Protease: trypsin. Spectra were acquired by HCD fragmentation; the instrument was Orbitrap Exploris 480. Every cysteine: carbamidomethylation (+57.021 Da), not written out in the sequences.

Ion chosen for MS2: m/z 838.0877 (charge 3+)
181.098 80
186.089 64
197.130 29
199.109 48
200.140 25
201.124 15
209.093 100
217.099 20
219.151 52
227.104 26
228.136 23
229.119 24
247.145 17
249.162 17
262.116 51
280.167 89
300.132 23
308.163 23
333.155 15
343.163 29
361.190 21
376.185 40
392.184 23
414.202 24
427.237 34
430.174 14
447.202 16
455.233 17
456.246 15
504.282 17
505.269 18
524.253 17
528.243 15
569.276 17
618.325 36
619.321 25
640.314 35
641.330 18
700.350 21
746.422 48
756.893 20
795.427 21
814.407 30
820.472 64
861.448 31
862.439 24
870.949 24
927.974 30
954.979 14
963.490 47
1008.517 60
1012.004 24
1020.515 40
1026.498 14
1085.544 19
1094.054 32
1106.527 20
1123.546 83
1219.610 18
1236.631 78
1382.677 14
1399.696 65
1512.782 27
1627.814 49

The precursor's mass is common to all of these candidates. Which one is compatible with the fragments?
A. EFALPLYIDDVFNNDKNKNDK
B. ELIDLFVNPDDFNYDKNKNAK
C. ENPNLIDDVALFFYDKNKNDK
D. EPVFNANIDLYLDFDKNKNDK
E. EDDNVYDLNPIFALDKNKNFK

The answer is EPVFNANIDLYLDFDKNKNDK, option D. Matched ions (b and y): 6 for A, 0 for B, 5 for C, 20 for D and 0 for E.

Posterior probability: 99%
Peak identities:
186.089  NA internal
197.130  PV internal
199.109  a2
200.140  NI-CO internal
201.124  ID-CO internal
209.093  b2-H2O
219.151  VF-CO internal
227.104  b2
228.136  NI internal
229.119  ID internal
247.145  VF internal
300.132  NAN internal
308.163  b3-H2O
343.163  NID internal
361.190  VFN internal
376.185  y3
392.184  DLY internal
414.202  ANID internal
447.202  FNAN internal
455.233  b4-H2O
456.246  NIDL internal
504.282  y4
505.269  IDLY internal
569.276  b5-H2O
618.325  y5
640.314  b6-H2O
700.350  y11++
746.422  y6
756.893  y12++
814.407  y13++
861.448  y7
862.439  y14-NH3++
870.949  y14++
927.974  y15++
954.979  y16-NH3++
963.490  y16++
1008.517  y8
1012.004  y17-NH3++
1020.515  y17++
1085.544  y18-NH3++
1094.054  y18++
1106.527  y9-NH3
1123.546  y9
1219.610  y10-NH3
1236.631  y10
1382.677  y11-NH3
1399.696  y11
1512.782  y12
1627.814  y13